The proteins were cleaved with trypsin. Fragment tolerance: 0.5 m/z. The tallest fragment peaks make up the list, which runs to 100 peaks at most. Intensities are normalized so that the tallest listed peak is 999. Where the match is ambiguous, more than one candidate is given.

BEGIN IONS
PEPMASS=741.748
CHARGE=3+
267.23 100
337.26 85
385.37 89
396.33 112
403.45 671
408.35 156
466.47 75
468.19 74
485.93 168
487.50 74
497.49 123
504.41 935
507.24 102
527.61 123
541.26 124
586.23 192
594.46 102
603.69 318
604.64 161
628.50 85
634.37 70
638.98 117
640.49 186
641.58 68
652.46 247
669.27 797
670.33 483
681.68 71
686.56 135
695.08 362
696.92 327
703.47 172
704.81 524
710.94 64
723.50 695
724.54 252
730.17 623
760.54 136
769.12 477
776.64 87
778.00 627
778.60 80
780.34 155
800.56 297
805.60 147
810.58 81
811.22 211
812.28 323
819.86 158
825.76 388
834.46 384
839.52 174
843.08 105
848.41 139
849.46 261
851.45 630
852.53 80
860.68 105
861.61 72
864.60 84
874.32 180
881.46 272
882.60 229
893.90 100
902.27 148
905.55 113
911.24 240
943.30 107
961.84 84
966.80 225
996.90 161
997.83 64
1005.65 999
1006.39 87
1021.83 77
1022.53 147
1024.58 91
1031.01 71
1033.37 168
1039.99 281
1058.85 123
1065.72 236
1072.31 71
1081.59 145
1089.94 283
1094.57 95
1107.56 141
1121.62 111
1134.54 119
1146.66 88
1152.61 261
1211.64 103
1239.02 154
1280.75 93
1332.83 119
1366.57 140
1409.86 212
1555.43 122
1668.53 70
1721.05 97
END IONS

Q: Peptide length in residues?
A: Its length is 21 residues.

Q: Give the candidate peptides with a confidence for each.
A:
1. NVNDIIAPALIQSGLTVTQQK (confidence 99%)

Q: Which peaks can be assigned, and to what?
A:
m/z 1005.65: y19(2+)
m/z 504.41: y4
m/z 403.45: y3
m/z 778.00: y15(2+)
m/z 704.81: y6
m/z 834.46: y16(2+)
m/z 695.08: b14-H2O(2+)
m/z 603.69: y5
m/z 1089.94: y10
m/z 911.24: b18(2+)
m/z 811.22: b16(2+)
m/z 604.64: y5+i
m/z 902.27: b18-H2O(2+)
m/z 760.54: b15(2+)
m/z 686.56: y6-H2O
m/z 860.68: b17(2+)
m/z 385.37: y3-H2O
m/z 961.84: y9
m/z 1021.83: b10
m/z 487.50: y4-NH3

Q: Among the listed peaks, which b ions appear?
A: b10, b15, b16, b17 and b18.